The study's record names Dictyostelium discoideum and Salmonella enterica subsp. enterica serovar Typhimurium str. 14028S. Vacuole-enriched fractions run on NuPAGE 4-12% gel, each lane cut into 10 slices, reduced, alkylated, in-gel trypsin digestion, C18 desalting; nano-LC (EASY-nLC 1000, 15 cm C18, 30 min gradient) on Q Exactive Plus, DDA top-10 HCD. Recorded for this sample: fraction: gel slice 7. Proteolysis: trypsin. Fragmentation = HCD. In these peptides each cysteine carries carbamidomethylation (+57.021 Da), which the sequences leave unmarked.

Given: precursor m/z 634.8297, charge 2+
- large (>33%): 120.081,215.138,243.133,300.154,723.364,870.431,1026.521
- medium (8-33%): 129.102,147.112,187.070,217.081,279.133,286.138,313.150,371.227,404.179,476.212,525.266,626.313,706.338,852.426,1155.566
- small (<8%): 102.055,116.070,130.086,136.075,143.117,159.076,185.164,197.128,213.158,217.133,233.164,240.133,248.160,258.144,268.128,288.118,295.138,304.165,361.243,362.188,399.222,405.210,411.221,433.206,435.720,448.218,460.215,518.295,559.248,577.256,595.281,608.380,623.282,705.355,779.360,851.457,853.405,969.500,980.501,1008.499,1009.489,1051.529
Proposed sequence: IEGVFPTNYTK
Confidence: confident, 99%
Formula: C59H89N13O18 | Error: -0.0 ppm | Explained intensity: 83% | Taxon: Dictyostelium discoideum | Precursor neutral mass: 1267.645 Da | Order not shown by the fragments: none
Peak annotations:
| m/z | ion |
|---|---|
| 723.364 | y6 |
| 215.138 | a2 |
| 243.133 | b2 |
| 870.431 | y7 |
| 300.154 | b3 |
| 1026.521 | y9 |
| 120.081 | imm(F) |
| 371.227 | a4 |
| 129.102 | y1-H2O |
| 286.138 | int(EGV) |
| 147.112 | y1 |
| 1155.566 | y10 |
| 187.070 | int(EG) |
| 525.266 | y4 |
| 313.150 | int(PTN) |
| 476.212 | int(PTNY) |
| 706.338 | y6-NH3 |
| 852.426 | y7-H2O |
| 626.313 | y5 |
| 411.221 | y3 |
| 705.355 | y6-H2O |
| 102.055 | imm(E) |
| 853.405 | y7-NH3 |
| 435.720 | y7^2+ |
| 248.160 | y2 |
| 399.222 | b4 |
| 159.076 | int(EG-CO) |
| 130.086 | y1-NH3 |
| 362.188 | y6^2+ |
| 136.075 | imm(Y) |
| 433.206 | int(EGVF) |
| 304.165 | int(GVF) |
| 577.256 | int(PTNYT) |
| 969.500 | y8 |
| 460.215 | int(FPTN) |
| 295.138 | int(PTN-H2O) |
| 1009.489 | y9-NH3 |
| 268.128 | int(EGV-H2O) |